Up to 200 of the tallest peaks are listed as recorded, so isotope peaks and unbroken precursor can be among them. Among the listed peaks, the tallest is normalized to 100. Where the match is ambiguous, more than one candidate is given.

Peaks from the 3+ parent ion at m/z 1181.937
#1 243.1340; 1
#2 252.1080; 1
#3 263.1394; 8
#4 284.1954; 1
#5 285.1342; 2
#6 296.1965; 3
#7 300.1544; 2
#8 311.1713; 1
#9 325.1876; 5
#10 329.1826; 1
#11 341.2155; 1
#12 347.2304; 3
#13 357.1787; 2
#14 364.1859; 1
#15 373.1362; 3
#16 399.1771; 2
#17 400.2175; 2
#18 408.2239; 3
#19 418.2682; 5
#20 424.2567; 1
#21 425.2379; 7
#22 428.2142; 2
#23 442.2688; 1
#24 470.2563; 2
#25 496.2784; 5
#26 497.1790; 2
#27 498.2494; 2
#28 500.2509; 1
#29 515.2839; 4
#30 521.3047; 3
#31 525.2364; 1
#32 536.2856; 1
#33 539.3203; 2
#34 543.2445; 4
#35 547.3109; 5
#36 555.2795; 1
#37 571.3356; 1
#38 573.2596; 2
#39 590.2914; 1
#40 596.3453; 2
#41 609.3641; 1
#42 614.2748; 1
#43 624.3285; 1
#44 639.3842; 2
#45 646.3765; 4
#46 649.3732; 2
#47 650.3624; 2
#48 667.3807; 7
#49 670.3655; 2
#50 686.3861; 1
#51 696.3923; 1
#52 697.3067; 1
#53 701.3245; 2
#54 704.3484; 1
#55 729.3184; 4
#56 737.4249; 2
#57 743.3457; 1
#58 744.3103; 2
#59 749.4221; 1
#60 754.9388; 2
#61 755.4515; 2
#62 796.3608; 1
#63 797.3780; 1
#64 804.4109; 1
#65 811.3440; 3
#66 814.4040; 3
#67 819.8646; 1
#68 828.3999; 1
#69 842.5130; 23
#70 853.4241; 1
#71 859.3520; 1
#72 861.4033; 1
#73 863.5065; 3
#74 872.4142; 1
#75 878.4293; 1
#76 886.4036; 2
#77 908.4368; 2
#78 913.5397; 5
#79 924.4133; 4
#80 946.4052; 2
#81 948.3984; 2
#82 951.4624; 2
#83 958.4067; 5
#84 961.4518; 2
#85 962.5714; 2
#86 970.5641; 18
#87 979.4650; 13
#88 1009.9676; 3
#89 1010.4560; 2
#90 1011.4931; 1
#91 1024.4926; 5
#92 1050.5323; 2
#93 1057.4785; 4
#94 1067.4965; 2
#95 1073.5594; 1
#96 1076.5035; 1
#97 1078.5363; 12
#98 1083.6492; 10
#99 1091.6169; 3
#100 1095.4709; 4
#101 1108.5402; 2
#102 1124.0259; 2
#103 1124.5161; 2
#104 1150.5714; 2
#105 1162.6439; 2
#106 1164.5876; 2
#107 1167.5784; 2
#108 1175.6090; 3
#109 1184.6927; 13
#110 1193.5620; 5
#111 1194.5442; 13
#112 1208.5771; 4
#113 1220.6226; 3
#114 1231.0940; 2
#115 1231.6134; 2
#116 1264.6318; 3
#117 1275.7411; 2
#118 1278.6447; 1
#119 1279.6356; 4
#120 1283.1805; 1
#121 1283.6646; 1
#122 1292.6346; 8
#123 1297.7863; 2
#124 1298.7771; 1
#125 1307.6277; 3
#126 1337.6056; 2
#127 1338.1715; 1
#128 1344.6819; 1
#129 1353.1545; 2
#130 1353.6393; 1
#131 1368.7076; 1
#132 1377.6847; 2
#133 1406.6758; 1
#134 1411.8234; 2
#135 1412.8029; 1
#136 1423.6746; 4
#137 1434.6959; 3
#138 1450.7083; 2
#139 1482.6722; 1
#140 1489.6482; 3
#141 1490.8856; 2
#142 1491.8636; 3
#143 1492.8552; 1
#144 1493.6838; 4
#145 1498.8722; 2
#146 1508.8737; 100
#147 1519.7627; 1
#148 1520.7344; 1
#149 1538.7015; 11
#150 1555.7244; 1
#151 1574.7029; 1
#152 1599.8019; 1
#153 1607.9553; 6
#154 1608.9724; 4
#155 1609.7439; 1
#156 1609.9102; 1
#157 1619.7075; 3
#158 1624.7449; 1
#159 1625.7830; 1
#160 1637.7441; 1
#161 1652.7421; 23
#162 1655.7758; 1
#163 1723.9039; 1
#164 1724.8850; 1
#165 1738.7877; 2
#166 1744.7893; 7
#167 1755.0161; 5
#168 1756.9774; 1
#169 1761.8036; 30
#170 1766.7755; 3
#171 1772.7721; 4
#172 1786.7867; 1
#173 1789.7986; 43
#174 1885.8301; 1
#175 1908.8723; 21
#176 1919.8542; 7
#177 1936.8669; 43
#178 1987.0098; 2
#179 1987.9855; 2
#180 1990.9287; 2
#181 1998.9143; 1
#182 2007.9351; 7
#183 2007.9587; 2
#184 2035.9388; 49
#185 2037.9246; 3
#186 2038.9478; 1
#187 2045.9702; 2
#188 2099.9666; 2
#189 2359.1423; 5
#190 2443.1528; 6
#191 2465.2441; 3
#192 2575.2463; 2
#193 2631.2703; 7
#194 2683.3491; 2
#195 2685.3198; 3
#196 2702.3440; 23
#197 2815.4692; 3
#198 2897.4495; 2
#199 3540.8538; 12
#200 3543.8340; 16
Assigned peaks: 252.1080 int NH, 285.1342 int HF, 296.1965 int PVV, 300.1544 b_3, 311.1713 int VPN, 325.1876 int PNL, 329.1826 a_4, 347.2304 y_3, 357.1787 b_4, 373.1362 int EGAD, 399.1771 int NHF, 400.2175 a_5, 418.2682 y_4, 424.2567 int VPNL, 425.2379 int PVVE, 428.2142 b_5, 442.2688 int NLTL, 496.2784 int PVVEA, 498.2494 int NHFV, 525.2364 b_6-18, 539.3203 int PNLTL, 543.2445 b_6, 547.3109 y_5, 596.3453 int PNLTLG, 609.3641 int PVVEAL, 646.3765 y_6, 701.3245 a_7, 729.3184 b_7, 754.9388 y_15^2+, 842.5130 y_8, 886.4036 b_16-18^2+, 913.5397 y_9, 961.4518 b_9-18, 970.5641 y_10, 979.4650 b_9, 1009.9676 b_18-17^2+, 1078.5363 b_10, 1083.6492 y_11, 1124.0259 b_20^2+, 1184.6927 y_12, 1193.5620 b_11, 1231.0940 b_22^2+, 1264.6318 a_12, 1283.1805 y_24^2+, 1292.6346 b_12, 1297.7863 y_13, 1307.6277 b_24-17^2+, 1411.8234 y_14, 1423.6746 b_13, 1491.8636 y_15-17, 1492.8552 y_15-17 isotope, 1508.8737 y_15, 1538.7015 b_14, 1607.9553 y_16, 1608.9724 y_16 isotope, 1624.7449 a_15, 1652.7421 b_15, 1755.0161 y_17, 1761.8036 a_16, 1772.7721 b_16-17, 1789.7986 b_16, 1908.8723 a_17, 1919.8542 b_17-17, 1936.8669 b_17, 2007.9587 a_18, 2035.9388 b_18, 2443.1528 b_22-18, 2631.2703 b_24, 2685.3198 b_25-17, 2702.3440 b_25, 2815.4692 y_26
ID: AVEGADWLHVDVMDNHFVPNLTLGAPVVEALSK (prob. 0.99)
Modified residues: none
Chemical formula: C160H247N41O48S
Calculated mass: 3542.7868 Da
Intensity explained: 67%
Source protein: Ribulose-phosphate 3-epimerase (rpe, A0ABY3ZBL3)
Residues: 22-54
Precursor neutral mass: 3542.789 Da
Order not shown by the fragments: A1-E3, L8-H9, P26-V27, L31-K33

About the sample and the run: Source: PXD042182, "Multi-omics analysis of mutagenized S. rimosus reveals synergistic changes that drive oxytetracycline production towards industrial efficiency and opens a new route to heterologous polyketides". Taxon: Streptomyces rimosus subsp. rimosus. Conditions of this sample: material: cells. The proteins were cleaved with trypsin. Data acquired on Q Exactive HF. Peaks come from MaxQuant's processed lists, in which most multiply charged fragments are given as 1+.